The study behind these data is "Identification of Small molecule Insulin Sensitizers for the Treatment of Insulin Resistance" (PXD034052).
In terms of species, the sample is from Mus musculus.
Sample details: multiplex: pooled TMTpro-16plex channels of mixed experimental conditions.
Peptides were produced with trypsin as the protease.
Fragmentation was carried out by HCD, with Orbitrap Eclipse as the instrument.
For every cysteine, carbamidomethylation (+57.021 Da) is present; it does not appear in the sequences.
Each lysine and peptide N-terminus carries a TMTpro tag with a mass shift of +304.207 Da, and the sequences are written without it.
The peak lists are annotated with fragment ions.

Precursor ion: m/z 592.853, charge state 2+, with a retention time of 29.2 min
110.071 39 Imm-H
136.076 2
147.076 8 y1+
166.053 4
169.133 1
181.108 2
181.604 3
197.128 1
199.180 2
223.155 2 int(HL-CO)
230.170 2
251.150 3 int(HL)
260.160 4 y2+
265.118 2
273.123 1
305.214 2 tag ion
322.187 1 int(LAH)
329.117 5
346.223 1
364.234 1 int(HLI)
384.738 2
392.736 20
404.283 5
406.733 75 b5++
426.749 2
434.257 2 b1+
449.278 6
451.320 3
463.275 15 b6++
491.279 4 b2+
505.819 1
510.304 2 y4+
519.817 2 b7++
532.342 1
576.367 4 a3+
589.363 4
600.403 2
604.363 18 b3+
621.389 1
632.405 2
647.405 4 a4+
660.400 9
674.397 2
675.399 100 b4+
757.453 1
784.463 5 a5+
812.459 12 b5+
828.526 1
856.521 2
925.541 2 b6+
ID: EGLAHLIQ - 0.99
Elemental formula: C47[13C]7H90N12[15N]2O15
Calculated mass: 1183.6886 Da
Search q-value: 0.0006
Termini: one end was not made by the enzyme
Residues whose order the peaks leave open: none